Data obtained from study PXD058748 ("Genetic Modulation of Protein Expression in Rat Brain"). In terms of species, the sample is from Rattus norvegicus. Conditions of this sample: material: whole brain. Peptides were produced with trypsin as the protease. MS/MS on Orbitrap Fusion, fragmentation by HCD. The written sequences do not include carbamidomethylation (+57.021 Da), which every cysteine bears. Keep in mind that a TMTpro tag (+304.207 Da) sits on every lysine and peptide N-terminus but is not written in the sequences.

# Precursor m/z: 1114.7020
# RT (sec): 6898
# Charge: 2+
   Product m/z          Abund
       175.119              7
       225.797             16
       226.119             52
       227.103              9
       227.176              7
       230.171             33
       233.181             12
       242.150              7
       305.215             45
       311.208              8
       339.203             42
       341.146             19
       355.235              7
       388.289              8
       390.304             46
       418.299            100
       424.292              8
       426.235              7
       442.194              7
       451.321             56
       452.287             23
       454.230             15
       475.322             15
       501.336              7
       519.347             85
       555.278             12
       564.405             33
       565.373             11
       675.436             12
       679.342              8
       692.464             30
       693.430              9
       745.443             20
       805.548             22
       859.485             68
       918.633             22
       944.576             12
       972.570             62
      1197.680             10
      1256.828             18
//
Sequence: ITPENLPQILLQLK
Estimated confidence: very strong, 99%
Modified residues: only the fixed ones
Chemical formula: C91[13C]14H180N20[15N]4O27
Monoisotopic mass: 2227.3801 Da
Matched intensity: 87%
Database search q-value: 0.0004
Measured neutral mass: 2227.389 Da
Stretches of unproven order: P3-E4, P7-Q8
Annotated peaks: b(1) at 418.299, b(2) at 519.347, b(5) at 859.485, b(6) at 972.570, y(1) at 451.321, internal-PQ at 226.119, a(1) at 390.304, tag ion at 305.215, internal-LPQ at 339.203, y(2) at 564.405, y(3) at 692.464, internal-LPQI at 452.287, y(5) at 918.633, y(4) at 805.548, b(4) at 745.443, internal-PEN at 341.146, y(8) at 1256.828, internal-PENL at 454.230, a(6) at 944.576, y(3)-17 at 675.436, internal-PQILL at 565.373, b(8) at 1197.680, internal-PE at 227.103, internal-PQILLQ at 693.430, internal-PENLPQ at 679.342, b(2)-18 at 501.336, internal-TPEN at 442.194, internal-QIL at 355.235, internal-QI at 242.150, internal-IL at 227.176